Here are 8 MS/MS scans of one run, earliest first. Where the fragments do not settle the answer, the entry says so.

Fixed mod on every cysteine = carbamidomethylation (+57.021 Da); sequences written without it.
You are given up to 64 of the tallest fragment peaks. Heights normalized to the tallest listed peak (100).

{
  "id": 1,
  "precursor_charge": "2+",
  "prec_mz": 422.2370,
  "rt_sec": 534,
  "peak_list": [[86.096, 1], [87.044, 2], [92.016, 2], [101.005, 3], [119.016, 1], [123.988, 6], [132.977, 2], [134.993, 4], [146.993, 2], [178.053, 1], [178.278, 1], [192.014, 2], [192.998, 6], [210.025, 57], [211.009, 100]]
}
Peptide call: KAAQPGSGK, 30%
Precursor neutral mass: 842.459 Da
Annotated peaks: none made

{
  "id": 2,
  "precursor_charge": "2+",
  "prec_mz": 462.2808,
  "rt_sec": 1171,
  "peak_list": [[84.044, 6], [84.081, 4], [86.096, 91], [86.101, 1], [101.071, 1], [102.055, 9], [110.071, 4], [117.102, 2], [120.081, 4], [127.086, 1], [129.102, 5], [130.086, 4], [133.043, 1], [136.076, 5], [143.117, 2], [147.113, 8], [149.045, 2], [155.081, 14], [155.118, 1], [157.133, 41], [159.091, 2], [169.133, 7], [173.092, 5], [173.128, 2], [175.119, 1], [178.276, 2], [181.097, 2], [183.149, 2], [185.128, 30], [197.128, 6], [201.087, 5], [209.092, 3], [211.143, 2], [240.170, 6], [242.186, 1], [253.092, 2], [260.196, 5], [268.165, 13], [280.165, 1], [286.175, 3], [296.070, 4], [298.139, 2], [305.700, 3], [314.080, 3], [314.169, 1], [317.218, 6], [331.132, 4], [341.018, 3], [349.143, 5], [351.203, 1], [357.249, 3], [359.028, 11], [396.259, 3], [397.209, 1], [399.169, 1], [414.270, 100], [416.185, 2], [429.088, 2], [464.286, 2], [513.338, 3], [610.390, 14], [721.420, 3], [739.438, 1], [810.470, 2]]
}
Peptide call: LAEPVPGIK, 99%
Error: -1.9 ppm
Precursor neutral mass: 922.547 Da
Peptide ends: one end was not made by the enzyme
Annotated peaks: 147.113 (y1+), 260.196 (y2+), 317.218 (y3+), 414.270 (y4+), 513.338 (y5+), 610.390 (y6+), 305.700 (y6++), 739.438 (y7+), 810.470 (y8+), 185.128 (b2+), 314.169 (b3+), 129.102 (y1-H2O+), 130.086 (y1-NH3+), 242.186 (y2-H2O+), 396.259 (y4-H2O+), 721.420 (y7-H2O+), 157.133 (a2+), 286.175 (a3+), 127.086 (PG-CO internal), 155.081 (PG internal), 169.133 (PV-CO internal), 173.092 (AE-CO internal), 197.128 (PV internal), 201.087 (AE internal), 268.165 (PGI internal), 298.139 (AEP internal), 351.203 (PVPG internal), 397.209 (AEPV internal), 464.286 (PVPGI internal), 84.044 (imm E-H2O), 84.081 (imm K-NH3), 86.096 (imm L/I), 102.055 (imm E)

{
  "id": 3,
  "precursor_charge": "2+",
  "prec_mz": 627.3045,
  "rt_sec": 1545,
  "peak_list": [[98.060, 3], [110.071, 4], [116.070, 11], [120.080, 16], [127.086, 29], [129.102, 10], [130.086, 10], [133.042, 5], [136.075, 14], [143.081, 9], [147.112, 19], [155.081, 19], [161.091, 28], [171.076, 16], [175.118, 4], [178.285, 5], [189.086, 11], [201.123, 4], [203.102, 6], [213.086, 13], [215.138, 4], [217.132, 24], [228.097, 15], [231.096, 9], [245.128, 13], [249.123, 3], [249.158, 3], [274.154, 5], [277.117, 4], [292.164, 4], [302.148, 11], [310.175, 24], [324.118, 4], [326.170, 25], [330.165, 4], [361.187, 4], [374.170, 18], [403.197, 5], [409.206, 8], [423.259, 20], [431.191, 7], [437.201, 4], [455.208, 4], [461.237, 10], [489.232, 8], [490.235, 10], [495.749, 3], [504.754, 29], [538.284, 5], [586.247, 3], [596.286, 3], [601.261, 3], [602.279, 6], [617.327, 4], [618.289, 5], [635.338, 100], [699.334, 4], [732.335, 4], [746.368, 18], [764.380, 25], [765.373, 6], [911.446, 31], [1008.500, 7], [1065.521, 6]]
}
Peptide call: TSGPFEPDLYK, 99%
Error: -2.5 ppm
Species: Homo sapiens
Precursor neutral mass: 1252.594 Da
Peptide ends: one end was not made by the enzyme
Annotated peaks: 147.112 (y1+), 310.175 (y2+), 423.259 (y3+), 538.284 (y4+), 635.338 (y5+), 764.380 (y6+), 911.446 (y7+), 1008.500 (y8+), 504.754 (y8++), 1065.521 (y9+), 189.086 (b2+), 129.102 (y1-H2O+), 130.086 (y1-NH3+), 292.164 (y2-H2O+), 617.327 (y5-H2O+), 746.368 (y6-H2O+), 495.749 (y8-H2O++), 171.076 (b2-H2O+), 228.097 (b3-H2O+), 601.261 (b6-H2O+), 161.091 (a2+), 127.086 (GP-CO internal), 155.081 (GP internal), 213.086 (PD internal), 217.132 (PF-CO internal), 245.128 (PF internal), 249.123 (FE-CO internal), 277.117 (FE internal), 302.148 (GPF internal), 326.170 (PDL internal), 374.170 (PFE internal), 431.191 (GPFE internal), 489.232 (PDLY internal), 586.247 (PFEPD internal), 699.334 (PFEPDL internal), 120.080 (imm F), 136.075 (imm Y)

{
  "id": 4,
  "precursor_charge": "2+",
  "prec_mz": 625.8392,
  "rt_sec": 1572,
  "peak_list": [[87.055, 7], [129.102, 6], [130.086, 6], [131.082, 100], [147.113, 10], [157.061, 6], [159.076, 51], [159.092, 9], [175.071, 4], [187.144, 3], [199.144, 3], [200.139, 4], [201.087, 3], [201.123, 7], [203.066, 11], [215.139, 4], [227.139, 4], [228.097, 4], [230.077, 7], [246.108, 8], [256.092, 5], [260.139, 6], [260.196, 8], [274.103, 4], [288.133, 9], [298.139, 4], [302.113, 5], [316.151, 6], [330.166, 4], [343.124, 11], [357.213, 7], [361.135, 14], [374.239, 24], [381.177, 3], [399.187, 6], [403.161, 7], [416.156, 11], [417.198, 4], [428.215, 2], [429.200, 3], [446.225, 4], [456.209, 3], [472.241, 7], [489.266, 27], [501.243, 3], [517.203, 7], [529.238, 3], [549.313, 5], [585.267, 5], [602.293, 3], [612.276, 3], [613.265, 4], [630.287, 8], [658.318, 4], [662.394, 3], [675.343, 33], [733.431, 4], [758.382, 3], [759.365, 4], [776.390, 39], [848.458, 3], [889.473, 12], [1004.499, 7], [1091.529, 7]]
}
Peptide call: ISTTDAIFVQR, 75%
Precursor neutral mass: 1249.664 Da
Annotated peaks: 549.313 (y4+), 662.394 (y5+), 733.431 (y6+), 848.458 (y7+), 201.123 (b2+)

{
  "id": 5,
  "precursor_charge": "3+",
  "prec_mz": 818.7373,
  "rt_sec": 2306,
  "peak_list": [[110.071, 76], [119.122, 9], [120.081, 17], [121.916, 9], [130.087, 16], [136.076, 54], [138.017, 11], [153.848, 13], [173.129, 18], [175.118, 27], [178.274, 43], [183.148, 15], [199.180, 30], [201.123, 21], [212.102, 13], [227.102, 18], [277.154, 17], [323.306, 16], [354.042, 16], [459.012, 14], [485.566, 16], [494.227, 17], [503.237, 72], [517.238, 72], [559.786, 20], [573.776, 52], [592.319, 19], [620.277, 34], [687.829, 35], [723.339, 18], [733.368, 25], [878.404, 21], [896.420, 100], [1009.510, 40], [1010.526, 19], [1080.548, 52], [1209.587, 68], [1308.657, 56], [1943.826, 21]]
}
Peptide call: VNQHLCGSHLVEALYLVCGER, 99%
Error: -1.8 ppm
Precursor neutral mass: 2453.190 Da
Peptide ends: one end was not made by the enzyme
Annotated peaks: 175.118 (y1+), 620.277 (y5+), 733.368 (y6+), 1009.510 (y8+), 1080.548 (y9+), 1209.587 (y10+), 1308.657 (y11+), 592.319 (b5+), 517.238 (b9++), 573.776 (b10++), 687.829 (b12++), 723.339 (b13++), 878.404 (b8-H2O+), 277.154 (LY internal), 110.071 (imm H), 136.076 (imm Y)

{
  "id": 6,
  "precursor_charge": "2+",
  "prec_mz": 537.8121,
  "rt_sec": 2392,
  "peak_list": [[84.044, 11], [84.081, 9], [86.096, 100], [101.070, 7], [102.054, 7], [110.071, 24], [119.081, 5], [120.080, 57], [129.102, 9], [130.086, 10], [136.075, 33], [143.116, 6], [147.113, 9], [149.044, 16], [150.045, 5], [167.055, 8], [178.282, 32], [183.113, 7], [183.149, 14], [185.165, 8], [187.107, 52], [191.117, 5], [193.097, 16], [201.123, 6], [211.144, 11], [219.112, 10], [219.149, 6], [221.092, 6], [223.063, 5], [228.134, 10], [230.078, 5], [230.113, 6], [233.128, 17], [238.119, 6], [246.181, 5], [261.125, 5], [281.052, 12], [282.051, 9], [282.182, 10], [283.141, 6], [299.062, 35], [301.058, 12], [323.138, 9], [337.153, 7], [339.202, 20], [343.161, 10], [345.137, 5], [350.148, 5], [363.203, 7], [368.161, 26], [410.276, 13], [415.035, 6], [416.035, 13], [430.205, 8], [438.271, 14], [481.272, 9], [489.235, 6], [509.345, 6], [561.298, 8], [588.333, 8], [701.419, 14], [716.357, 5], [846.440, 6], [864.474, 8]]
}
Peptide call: IPYLDNLVK, 95%
Error: -2.3 ppm
Species: Homo sapiens
Precursor neutral mass: 1073.610 Da
Peptide ends: one end was not made by the enzyme
Annotated peaks: 147.113 (y1+), 246.181 (y2+), 588.333 (y5+), 701.419 (y6+), 864.474 (y7+), 481.272 (y8++), 211.144 (b2+), 716.357 (b6+), 129.102 (y1-H2O+), 130.086 (y1-NH3+), 183.149 (a2+), 343.161 (LDN internal), 489.235 (PYLD internal), 84.081 (imm K-NH3), 86.096 (imm L/I), 136.075 (imm Y)

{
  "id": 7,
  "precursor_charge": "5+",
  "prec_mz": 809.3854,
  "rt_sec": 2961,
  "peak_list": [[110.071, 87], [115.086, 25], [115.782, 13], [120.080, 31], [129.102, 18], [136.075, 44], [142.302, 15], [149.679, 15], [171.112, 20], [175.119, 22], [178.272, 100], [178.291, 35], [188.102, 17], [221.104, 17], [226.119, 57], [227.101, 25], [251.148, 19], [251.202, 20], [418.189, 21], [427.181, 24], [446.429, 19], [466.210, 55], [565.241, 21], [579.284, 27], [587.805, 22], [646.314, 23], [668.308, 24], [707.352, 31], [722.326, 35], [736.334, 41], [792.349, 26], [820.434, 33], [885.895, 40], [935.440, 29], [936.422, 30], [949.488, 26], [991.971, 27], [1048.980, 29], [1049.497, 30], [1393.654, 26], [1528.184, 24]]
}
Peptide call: NTVHDQEHIMEHLEGVINKPEAEMSPQELQLHYF, 90%
Error: -2.1 ppm
Species: Homo sapiens
Precursor neutral mass: 4041.891 Da
Peptide ends: one end was not made by the enzyme
Annotated peaks: 466.210 (y3+), 579.284 (y4+), 707.352 (y5+), 820.434 (y6+), 949.488 (y7+), 587.805 (y9++), 736.334 (b12++), 885.895 (b15++), 935.440 (b16++), 991.971 (b17++), 1048.980 (b18++), 188.102 (a2+), 226.119 (PQ internal), 227.101 (PE internal), 427.181 (PEAE internal), 110.071 (imm H), 120.080 (imm F), 136.075 (imm Y)

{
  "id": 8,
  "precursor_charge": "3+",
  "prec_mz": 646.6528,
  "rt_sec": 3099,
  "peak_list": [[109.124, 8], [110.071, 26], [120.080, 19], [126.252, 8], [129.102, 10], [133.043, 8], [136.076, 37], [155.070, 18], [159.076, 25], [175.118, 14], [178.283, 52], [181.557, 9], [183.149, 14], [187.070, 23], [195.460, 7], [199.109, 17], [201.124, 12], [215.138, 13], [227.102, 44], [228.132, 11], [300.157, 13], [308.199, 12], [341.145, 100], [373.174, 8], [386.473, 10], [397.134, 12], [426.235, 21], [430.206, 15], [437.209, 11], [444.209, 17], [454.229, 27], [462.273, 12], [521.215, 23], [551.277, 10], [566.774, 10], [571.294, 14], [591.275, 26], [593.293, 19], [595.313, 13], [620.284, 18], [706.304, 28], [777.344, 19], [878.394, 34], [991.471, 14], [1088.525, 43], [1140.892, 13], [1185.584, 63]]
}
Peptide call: DAIPENLPPLTADFAED(-h2o)K, 75%; else DAIPENLPPLTADFAE(-h2o)DK, 15%
Species: Bos taurus
Precursor neutral mass: 1936.937 Da
Annotated peaks (top candidate): 373.174 (y3+), 444.209 (y4+), 591.275 (y5+), 706.304 (y6+), 777.344 (y7+), 878.394 (y8+), 991.471 (y9+), 1088.525 (y10+), 1185.584 (y11+), 593.293 (y11++), 187.070 (b2+), 300.157 (b3+), 129.102 (y1-H2O+), 227.102 (y2-NH3+), 159.076 (a2+), 215.138 (LT internal), 308.199 (LPP internal), 341.145 (PEN internal), 454.229 (IPEN internal), 595.313 (PPLTAD internal), 120.080 (imm F)

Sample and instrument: In terms of species, the sample is from Homo sapiens. Recorded for this sample: material: conditioned medium; strain: follower subpopulation. Digested with trypsin. Acquisition: HCD on Thermo Orbitrap Fusion Lumos Tribrid.